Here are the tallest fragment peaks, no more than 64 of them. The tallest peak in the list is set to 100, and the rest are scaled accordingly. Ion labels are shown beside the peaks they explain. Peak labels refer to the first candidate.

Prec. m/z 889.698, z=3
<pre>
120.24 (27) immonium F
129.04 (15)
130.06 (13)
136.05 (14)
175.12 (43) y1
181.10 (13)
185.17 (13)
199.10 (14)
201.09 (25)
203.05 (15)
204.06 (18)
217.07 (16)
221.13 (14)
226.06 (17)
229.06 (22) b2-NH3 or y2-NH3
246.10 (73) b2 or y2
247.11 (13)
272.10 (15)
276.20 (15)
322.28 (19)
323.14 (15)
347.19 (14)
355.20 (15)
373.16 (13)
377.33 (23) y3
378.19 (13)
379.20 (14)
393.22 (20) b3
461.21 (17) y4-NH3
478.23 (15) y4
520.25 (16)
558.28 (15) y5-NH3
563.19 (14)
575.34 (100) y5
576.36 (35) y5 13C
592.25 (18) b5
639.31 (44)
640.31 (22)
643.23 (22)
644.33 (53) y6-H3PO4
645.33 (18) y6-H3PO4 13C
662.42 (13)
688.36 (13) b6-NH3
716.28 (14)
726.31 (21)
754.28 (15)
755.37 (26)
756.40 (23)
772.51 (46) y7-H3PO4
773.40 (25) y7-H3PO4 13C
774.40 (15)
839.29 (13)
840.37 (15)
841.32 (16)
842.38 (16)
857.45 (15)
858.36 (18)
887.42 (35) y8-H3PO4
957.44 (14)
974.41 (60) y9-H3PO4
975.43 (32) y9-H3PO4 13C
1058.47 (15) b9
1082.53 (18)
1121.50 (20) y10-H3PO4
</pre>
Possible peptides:
#1 MNFQAIHSESSDTFSDQS(ph)PTMAR (80%)
#2 MNFQAIHSESSDTFS(ph)DQSPTMAR (15%)
Organism: Mus musculus; Precursor neutral mass: 2666.072 Da

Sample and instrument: Organism of origin: Mus musculus. Spectra from Orbitrap Fusion Lumos. Fragment masses are of low resolution, good to about 0.5 m/z.